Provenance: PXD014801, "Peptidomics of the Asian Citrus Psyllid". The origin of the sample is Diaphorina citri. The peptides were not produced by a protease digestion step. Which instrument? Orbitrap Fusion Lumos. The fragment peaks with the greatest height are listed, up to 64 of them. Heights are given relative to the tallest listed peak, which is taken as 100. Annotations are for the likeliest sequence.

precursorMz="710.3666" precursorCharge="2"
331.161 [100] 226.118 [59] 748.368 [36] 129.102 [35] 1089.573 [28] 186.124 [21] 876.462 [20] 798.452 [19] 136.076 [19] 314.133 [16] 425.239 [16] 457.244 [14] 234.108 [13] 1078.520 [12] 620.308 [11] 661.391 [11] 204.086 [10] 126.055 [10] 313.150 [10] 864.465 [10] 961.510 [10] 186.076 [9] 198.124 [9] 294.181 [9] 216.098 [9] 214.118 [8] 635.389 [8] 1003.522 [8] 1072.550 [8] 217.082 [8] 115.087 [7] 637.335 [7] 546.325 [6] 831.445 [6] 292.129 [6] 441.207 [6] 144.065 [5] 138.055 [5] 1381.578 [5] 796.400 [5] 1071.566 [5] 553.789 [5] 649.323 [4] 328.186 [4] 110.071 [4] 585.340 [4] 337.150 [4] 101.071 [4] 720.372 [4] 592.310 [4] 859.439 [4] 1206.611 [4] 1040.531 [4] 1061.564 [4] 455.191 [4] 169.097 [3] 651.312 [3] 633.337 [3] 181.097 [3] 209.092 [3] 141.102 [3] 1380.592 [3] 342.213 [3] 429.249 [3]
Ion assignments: immonium Q 101.071, immonium Y 136.076, a2 186.124, internal QP-CO 198.124, b2 214.118, y2-H2O 216.098, y2-NH3 217.082, internal QP 226.118, y2 234.108, internal YQ 292.129, internal PPV 294.181, y3-H2O 313.150, y3-NH3 314.133, y3 331.161, b3 342.213, y4-H2O 441.207, internal YYQ 455.191, internal PPVY 457.244, internal PPVYY 620.308, b6 635.389, internal PVYYQ 651.312, internal PPVYYQ 748.368, b7 798.452, b8 961.510, b9-H2O 1071.566, b9-NH3 1072.550, y9 1078.520, b9 1089.573, y10 1206.611
Peptide: NVKPPVYYQPQS
Match confidence: 99%
Formula: C66H98N16O19; Theoretical neutral mass: 1418.7194 Da; Mass error: -0.5 ppm; Matched intensity: 66%